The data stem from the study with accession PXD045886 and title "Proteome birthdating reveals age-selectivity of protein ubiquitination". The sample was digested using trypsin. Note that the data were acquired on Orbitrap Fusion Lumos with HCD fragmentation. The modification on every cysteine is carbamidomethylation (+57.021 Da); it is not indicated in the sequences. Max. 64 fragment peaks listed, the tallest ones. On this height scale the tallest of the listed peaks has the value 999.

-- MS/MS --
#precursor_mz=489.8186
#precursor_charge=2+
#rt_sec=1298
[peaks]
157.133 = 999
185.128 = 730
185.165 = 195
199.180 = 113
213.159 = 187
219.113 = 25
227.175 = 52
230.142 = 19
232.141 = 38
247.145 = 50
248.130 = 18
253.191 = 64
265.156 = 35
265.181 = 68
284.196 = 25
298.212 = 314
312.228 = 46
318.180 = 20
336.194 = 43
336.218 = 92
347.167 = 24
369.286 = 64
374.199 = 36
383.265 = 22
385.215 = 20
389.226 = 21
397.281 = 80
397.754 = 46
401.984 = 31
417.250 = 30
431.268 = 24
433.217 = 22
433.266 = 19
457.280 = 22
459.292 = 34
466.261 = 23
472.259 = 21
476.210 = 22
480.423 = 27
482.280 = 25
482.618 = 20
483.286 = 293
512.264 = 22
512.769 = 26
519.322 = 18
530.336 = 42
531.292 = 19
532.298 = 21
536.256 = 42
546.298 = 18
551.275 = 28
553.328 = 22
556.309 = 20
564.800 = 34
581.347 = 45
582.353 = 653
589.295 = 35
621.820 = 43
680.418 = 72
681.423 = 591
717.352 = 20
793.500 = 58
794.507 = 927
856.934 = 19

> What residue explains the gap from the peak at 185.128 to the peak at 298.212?
The residue matching the gap of 113.084 is leucine or isoleucine (L/I), residue mass 113.084.

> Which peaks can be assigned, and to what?
157.133 a2 | 185.128 b2 | 185.165 int LV-CO | 199.180 int IL-CO | 213.159 int LV | 219.113 int FA | 227.175 int IL | 247.145 int VF | 265.181 y2 | 298.212 b3 | 312.228 int LVV | 318.180 int VFA | 336.218 y3 | 369.286 a4 | 397.281 b4 | 397.754 y7^2+ | 417.250 int VVFA | 466.261 y4-NH3 | 483.286 y4 | 582.353 y5 | 681.423 y6 | 794.507 y7

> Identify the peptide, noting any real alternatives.
AILVVFANK[Label:2H(4)]
Confidence: 0.99

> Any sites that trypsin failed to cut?
None were missed.